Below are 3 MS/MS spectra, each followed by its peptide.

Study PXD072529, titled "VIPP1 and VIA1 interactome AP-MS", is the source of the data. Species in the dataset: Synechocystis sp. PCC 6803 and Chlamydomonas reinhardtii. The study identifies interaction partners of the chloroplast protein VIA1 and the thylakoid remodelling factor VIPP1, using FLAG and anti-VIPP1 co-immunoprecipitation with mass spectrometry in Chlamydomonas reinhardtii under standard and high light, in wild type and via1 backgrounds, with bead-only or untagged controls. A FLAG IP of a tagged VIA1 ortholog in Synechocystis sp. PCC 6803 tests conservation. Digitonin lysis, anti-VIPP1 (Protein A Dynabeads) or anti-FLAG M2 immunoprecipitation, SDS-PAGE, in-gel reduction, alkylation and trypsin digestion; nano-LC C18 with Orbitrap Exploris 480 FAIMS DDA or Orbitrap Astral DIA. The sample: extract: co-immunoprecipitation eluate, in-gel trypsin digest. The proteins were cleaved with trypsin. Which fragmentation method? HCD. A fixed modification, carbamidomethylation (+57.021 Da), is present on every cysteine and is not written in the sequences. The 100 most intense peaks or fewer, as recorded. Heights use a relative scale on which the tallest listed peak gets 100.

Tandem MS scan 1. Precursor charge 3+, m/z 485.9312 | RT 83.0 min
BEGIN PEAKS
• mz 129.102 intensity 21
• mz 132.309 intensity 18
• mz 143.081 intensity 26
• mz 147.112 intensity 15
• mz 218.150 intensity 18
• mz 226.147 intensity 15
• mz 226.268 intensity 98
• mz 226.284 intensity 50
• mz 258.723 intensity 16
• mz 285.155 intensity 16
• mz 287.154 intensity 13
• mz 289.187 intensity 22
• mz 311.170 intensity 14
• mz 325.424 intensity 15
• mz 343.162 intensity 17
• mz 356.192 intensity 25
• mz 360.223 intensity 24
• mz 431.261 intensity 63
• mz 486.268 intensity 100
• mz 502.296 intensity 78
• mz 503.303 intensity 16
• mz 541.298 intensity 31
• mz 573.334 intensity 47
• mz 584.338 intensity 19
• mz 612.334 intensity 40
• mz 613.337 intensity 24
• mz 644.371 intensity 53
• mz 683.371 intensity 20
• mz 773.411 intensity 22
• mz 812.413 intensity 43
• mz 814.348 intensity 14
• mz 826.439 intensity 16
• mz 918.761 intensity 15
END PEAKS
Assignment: SPTALAAAEAAAAAAAK
Confidence in the match: secure
Marked peaks: 502.296 (y6) | 431.261 (y5) | 644.371 (y8) | 573.334 (y7) | 812.413 (b9) | 612.334 (b7) | 541.298 (b6) | 143.081 (internal AA) | 613.337 (b7 isotope) | 360.223 (y4) | 773.411 (y9) | 289.187 (y3) | 129.102 (y1-18) | 683.371 (b8) | 584.338 (a7) | 218.150 (y2) | 343.162 (internal AAAE) | 503.303 (y6 isotope) | 285.155 (internal AAAA) | 826.439 (y10-18) | 147.112 (y1)

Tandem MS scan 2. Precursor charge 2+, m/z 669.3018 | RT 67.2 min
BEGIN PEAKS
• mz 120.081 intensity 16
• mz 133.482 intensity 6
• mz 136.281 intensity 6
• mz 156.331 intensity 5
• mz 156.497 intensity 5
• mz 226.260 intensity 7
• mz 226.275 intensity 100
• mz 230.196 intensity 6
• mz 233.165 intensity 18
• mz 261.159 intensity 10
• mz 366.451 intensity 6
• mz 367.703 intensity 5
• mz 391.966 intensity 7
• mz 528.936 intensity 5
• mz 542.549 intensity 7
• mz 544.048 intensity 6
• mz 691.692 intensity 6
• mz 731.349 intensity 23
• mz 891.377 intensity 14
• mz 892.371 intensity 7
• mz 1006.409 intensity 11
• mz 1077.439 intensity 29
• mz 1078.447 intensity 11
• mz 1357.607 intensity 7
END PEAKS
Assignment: LFADCPCLGER
Confidence in the match: probable
Marked peaks: 1077.439 (y9) | 731.349 (y6) | 233.165 (a2) | 120.081 (Imm-F) | 891.377 (y7) | 1006.409 (y8) | 1078.447 (y9 isotope) | 261.159 (b2)

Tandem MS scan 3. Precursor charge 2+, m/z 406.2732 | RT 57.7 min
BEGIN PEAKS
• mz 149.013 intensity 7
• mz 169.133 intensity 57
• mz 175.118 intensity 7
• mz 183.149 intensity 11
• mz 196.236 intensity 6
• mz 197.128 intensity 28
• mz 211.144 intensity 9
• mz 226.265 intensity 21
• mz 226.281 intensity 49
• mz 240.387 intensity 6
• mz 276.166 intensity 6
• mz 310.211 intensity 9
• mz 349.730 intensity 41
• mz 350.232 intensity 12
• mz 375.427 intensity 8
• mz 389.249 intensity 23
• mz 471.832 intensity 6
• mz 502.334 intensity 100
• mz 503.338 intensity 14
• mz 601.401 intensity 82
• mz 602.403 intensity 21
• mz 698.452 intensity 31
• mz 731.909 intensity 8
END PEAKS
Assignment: LPVIITR
Confidence in the match: secure
Marked peaks: 502.334 (y4) | 601.401 (y5) | 169.133 (internal PV-28) | 349.730 (y6(2+)) | 698.452 (y6) | 197.128 (internal PV) | 389.249 (y3) | 602.403 (y5 isotope) | 503.338 (y4 isotope) | 350.232 (y6(2+) isotope) | 183.149 (a2) | 211.144 (b2) | 310.211 (b3) | 175.118 (y1) | 276.166 (y2)